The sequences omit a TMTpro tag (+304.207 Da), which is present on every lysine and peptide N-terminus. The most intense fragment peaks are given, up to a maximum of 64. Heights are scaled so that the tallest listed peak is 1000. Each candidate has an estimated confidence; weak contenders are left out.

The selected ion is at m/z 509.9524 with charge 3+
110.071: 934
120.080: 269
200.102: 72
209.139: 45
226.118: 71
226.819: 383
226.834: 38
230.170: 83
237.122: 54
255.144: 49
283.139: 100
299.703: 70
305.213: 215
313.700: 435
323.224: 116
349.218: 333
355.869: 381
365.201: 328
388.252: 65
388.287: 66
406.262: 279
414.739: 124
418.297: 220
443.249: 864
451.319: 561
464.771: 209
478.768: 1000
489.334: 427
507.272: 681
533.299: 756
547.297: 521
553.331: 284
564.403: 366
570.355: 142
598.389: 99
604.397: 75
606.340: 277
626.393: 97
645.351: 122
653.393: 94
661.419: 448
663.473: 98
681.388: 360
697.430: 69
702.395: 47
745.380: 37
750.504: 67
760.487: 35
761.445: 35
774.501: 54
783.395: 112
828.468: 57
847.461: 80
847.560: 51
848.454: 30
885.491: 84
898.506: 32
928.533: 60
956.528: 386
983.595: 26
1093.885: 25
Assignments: {"y2": 237.122, "b1": 418.297, "b2": 489.334, "b3": 626.393, "b3(2+)": 313.700, "b4": 697.430, "b4(2+)": 349.218, "b5": 828.468, "b5(2+)": 414.739, "b6": 885.491, "b6(2+)": 443.249, "b7": 956.528, "b7(2+)": 478.768, "b8(2+)": 547.297, "a7": 928.533, "immonium H": 110.071, "immonium F": 120.080, "intact tag": 305.213}
Leading candidate: LAHAMGAHVVAF (99%)
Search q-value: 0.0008
Termini: one end was not made by the enzyme
Order not fixed by the main ion series: A11-F12

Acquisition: Cleaved with trypsin. MS used: Orbitrap Fusion Lumos.